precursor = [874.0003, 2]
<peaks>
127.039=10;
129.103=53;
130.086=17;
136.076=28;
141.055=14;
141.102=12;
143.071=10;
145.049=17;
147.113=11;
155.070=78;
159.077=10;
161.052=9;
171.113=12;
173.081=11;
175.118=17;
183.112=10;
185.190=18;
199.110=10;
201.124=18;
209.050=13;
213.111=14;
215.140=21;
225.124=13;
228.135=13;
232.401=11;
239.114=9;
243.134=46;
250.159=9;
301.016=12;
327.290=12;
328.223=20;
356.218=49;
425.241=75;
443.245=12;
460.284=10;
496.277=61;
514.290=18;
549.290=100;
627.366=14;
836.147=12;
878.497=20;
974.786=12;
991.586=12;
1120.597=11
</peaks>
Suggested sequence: (fo)-TLLSAIELGLFTELAK - 90%
Molecular formula: C81H135N17O25
Monoisotopic mass: 1745.9815 Da
Error: +2.6 ppm
Matched intensity: 51%
Protein match: Tetracenomycin polyketide synthesis 8-O-methyl transferase TcmO (tcmO, A0A0K2GC41)
Position in protein: 23-38
Taxon: Nitrospira moscoviensis
Peak identities: 129.10 y1-H2O | 130.09 y1-NH3 | 147.11 y1 | 159.08 SA internal | 171.11 LG internal | 201.12 y2-NH3 | 215.14 a2 | 225.12 b2-H2O | 243.13 b2 | 328.22 a3 | 356.22 b3 | 425.24 b4-H2O | 443.25 b4 | 460.28 y4 | 496.28 b5-H2O | 514.29 b5 | 627.37 b6 | 878.50 y8 | 991.59 y9

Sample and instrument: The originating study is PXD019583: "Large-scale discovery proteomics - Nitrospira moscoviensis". Species of origin: Nitrospira moscoviensis. Enzyme used for proteolysis: trypsin. Which instrument? Q Exactive.